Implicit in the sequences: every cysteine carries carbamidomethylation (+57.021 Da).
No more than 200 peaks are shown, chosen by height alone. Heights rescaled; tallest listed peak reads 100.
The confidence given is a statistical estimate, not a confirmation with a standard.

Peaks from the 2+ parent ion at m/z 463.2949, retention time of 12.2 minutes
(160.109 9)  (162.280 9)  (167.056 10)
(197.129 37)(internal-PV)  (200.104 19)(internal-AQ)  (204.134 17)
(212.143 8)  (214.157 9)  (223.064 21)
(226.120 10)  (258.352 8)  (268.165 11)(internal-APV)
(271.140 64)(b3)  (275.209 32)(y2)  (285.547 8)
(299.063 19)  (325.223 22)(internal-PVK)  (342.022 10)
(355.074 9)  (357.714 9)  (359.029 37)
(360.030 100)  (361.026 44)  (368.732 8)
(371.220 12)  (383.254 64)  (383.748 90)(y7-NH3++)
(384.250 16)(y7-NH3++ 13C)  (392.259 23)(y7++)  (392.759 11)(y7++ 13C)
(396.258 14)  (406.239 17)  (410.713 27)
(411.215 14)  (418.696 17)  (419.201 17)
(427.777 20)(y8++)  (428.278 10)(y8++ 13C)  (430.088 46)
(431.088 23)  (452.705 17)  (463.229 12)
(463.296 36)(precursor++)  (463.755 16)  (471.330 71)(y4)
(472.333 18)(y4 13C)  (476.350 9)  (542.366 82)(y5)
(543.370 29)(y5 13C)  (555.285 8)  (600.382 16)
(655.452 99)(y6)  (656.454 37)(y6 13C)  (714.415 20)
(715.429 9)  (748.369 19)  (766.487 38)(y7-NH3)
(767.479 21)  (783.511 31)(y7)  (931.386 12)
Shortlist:
#1 AAQIAPVKK (prob. 99%)
Formula: C42H76N12O11
Precursor mass error: -0.4 ppm
Explained intensity: 51%
Backbone bonds with an ion: 6 of 8
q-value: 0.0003
Neutral mass: 924.575 Da

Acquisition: The biological material was derived from Aquifex aeolicus. Recorded for this sample: strain: VF5; material: cells; medium: SME mineral medium with H2/CO2 and thiosulfate; time: late exponential phase; extract: soluble fraction. Proteins were proteolysed with trypsin. Instrument and fragmentation method: Q Exactive, HCD.